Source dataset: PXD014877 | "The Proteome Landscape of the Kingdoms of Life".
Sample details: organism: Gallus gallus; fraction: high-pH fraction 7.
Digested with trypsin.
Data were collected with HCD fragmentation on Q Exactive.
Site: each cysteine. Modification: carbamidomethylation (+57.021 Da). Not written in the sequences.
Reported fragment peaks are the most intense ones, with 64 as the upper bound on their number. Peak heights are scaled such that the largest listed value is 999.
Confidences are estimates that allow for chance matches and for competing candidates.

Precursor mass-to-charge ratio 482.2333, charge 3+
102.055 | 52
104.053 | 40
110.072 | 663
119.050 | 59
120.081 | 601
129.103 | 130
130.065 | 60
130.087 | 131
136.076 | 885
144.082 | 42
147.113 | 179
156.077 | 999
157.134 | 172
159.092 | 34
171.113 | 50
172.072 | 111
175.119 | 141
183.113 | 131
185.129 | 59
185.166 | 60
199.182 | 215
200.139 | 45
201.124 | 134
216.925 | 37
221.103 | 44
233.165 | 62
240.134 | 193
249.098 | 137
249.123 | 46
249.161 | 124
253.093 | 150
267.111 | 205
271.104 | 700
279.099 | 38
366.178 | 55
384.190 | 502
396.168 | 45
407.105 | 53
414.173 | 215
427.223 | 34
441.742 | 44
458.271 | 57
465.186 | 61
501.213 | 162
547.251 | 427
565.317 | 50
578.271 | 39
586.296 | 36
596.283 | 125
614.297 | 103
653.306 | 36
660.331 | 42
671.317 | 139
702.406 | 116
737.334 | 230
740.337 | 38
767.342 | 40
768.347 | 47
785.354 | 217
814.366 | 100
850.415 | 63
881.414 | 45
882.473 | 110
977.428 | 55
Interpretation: EHFSLGNLYLDH
Chance of being right: 0.99
Modifications: none; Formula: C66H93N17O20; Calculated mass: 1443.6783 Da; Protein match: Sulfhydryl oxidase 1 (QSOX1, Q8JGM4); Neutral mass: 1443.678 Da; Termini: one end was not made by the enzyme; Residues the ladder does not order: E1-H2
Fragment annotation:
mz,ion
156.077,y1 +H
271.104,y2 +D
384.190,y3 +L
547.251,y4 +Y
660.331,y5 +L
267.111,b2 +EH
414.173,b3 +F
501.213,b4 +S
614.297,b5 +L
671.317,b6 +G
785.354,b7 +N
253.093,y2-H2O
366.178,y3-H2O
814.366,y7-NH3
249.098,b2-H2O
396.168,b3-H2O
596.283,b5-H2O
653.306,b6-H2O
767.342,b7-H2O
881.414,b8-NH3
102.055,a1
586.296,a5
171.113,internal LG
172.072,internal GN
183.113,internal SL-H2O
201.124,internal SL
110.072,immonium H
120.081,immonium F
136.076,immonium Y